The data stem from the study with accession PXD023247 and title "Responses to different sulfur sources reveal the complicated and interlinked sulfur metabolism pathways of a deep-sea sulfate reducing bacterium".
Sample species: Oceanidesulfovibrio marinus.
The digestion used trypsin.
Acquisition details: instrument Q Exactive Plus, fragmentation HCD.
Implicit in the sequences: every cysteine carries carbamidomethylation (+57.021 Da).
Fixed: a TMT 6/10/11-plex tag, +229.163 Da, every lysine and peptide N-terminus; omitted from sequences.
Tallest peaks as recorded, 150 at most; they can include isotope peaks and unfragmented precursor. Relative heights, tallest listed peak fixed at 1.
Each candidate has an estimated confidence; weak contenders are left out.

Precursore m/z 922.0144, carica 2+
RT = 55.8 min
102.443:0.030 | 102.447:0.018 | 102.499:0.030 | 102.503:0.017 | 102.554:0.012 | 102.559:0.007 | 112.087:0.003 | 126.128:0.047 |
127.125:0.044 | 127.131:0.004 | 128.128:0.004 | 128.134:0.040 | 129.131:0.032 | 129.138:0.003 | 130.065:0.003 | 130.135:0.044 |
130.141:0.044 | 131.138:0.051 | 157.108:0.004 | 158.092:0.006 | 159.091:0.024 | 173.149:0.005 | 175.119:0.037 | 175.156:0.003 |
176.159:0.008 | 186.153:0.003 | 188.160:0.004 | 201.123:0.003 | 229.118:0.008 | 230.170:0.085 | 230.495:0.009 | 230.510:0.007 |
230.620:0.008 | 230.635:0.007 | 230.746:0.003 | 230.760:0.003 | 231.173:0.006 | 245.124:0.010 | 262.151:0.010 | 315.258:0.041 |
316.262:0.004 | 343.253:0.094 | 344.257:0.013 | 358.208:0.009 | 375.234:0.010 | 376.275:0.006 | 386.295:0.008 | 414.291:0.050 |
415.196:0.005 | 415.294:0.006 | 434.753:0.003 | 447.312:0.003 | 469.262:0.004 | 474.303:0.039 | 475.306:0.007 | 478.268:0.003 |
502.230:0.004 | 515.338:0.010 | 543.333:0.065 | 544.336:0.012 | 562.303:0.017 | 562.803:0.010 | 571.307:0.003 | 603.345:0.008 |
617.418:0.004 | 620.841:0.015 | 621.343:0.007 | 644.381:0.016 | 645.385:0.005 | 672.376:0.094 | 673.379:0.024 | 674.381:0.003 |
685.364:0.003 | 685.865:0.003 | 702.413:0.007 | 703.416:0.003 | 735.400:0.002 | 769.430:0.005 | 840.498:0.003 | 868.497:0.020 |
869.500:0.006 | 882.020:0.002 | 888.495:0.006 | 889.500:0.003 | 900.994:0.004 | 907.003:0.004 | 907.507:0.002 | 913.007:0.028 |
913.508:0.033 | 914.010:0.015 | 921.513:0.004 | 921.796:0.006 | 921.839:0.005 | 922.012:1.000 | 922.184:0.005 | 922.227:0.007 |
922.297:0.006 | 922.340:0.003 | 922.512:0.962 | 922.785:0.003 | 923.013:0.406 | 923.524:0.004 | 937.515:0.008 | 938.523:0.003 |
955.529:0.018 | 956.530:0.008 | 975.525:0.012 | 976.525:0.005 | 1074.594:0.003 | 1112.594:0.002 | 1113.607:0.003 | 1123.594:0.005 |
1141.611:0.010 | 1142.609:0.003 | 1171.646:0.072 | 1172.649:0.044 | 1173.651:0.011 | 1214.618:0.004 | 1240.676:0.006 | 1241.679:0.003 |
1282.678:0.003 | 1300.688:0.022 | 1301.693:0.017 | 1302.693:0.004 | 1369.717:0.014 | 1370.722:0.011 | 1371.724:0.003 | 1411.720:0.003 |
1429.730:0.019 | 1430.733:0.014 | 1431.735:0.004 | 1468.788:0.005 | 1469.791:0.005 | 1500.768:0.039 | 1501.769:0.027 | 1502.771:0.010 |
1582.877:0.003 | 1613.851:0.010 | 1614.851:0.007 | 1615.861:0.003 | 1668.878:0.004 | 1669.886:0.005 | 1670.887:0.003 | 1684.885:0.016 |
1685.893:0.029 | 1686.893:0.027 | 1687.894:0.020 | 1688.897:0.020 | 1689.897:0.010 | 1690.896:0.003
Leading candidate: LAEEPVSWVEVLSR - 0.99
Formula: C81[13C]4H136N19[15N]O25 | Calculated mass: 1842.0090 Da | Precursor mass error: +2.8 ppm | Bonds covered: 13 of 13 | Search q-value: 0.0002
Labelled peaks: [(175.119, "y(1)"), (262.151, "y(2)"), (375.234, "y(3)"), (474.303, "y(4)"), (603.345, "y(5)"), (702.413, "y(6)"), (888.495, "y(7)"), (975.525, "y(8)"), (1074.594, "y(9)"), (1171.646, "y(10)"), (1300.688, "y(11)"), (1429.730, "y(12)"), (1500.768, "y(13)"), (343.253, "b(1)"), (414.291, "b(2)"), (543.333, "b(3)"), (672.376, "b(4)"), (769.430, "b(5)"), (868.497, "b(6)"), (955.529, "b(7)"), (1141.611, "b(8)"), (1240.676, "b(9)"), (1369.717, "b(10)"), (1468.788, "b(11)"), (157.108, "y(1)-H2O"), (158.092, "y(1)-NH3"), (245.124, "y(2)-NH3"), (358.208, "y(3)-NH3"), (1282.678, "y(11)-H2O"), (1411.720, "y(12)-H2O"), (937.515, "b(7)-H2O"), (1123.594, "b(8)-H2O"), (315.258, "a(1)"), (386.295, "a(2)"), (515.338, "a(3)"), (644.381, "a(4)"), (840.498, "a(6)"), (1113.607, "a(8)"), (913.007, "prec-H2O++"), (922.012, "prec++"), (201.123, "internal LS"), (229.118, "internal VE"), (415.196, "internal WVE"), (502.230, "internal SWVE"), (112.087, "R-NH3 immonium"), (159.091, "W immonium"), (230.170, "tag ion"), (126.128, "reporter ion"), (127.125, "reporter ion"), (127.131, "reporter ion"), (128.128, "reporter ion"), (128.134, "reporter ion"), (129.131, "reporter ion"), (129.138, "reporter ion"), (130.135, "reporter ion"), (130.141, "reporter ion"), (131.138, "reporter ion"), (316.262, "a(1) iso1"), (344.257, "b(1) iso1"), (415.294, "b(2) iso1"), (475.306, "y(4) iso1"), (544.336, "b(3) iso1"), (645.385, "a(4) iso1"), (673.379, "b(4) iso1"), (674.381, "b(4) iso2"), (703.416, "y(6) iso1"), (869.500, "b(6) iso1"), (889.500, "y(7) iso1"), (913.508, "prec-H2O++ iso1"), (914.010, "prec-H2O++ iso2"), (938.523, "b(7)-H2O iso1"), (956.530, "b(7) iso1"), (976.525, "y(8) iso1"), (1142.609, "b(8) iso1"), (1172.649, "y(10) iso1"), (1173.651, "y(10) iso2"), (1241.679, "b(9) iso1"), (1301.693, "y(11) iso1"), (1302.693, "y(11) iso2"), (1370.722, "b(10) iso1"), (1371.724, "b(10) iso2"), (1430.733, "y(12) iso1"), (1431.735, "y(12) iso2"), (1469.791, "b(11) iso1"), (1501.769, "y(13) iso1"), (1502.771, "y(13) iso2")]